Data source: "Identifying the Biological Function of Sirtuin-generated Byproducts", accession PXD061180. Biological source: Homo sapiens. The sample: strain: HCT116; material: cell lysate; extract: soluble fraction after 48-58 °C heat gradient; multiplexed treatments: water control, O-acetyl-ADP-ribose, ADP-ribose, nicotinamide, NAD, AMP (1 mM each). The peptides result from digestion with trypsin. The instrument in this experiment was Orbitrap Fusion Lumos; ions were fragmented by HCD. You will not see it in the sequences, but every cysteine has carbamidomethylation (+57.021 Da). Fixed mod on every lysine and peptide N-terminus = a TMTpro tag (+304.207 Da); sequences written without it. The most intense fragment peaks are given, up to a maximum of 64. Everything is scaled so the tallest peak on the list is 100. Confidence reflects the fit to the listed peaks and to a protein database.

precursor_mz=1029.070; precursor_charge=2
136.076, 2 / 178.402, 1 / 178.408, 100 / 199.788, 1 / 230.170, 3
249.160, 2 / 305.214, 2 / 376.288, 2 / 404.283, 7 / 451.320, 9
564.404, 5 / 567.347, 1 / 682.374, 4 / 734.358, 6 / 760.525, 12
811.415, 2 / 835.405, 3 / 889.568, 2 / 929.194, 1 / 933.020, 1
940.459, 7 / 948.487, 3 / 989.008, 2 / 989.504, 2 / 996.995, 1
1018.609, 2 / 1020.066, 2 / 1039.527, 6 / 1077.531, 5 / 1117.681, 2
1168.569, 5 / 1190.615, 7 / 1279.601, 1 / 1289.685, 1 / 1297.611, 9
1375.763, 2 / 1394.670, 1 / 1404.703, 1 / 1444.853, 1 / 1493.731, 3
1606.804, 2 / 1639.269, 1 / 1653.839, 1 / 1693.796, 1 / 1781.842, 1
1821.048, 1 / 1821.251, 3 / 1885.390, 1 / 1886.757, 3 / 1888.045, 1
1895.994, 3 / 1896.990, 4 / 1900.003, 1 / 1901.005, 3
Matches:
1. VYDEEVEEPVLK, 0.99
Mods: only the fixed ones
Chemical formula: C81[13C]14H151N15[15N]4O30
Measured neutral mass: 2056.125 Da
Identified fragments: immonium Y = 136.076 | intact tag = 305.214 | a1 = 376.288 | b1 = 404.283 | y1 = 451.320 | y2 = 564.404 | b2 = 567.347 | b3 = 682.374 | y4 = 760.525 | b4 = 811.415 | y5 = 889.568 | b5 = 940.459 | y6 = 1018.609 | prec-18(2+) = 1020.066 | b6 = 1039.527 | y7 = 1117.681 | b7 = 1168.569 | b8-18 = 1279.601 | b8 = 1297.611 | y9 = 1375.763 | b9 = 1394.670 | b10 = 1493.731 | b11 = 1606.804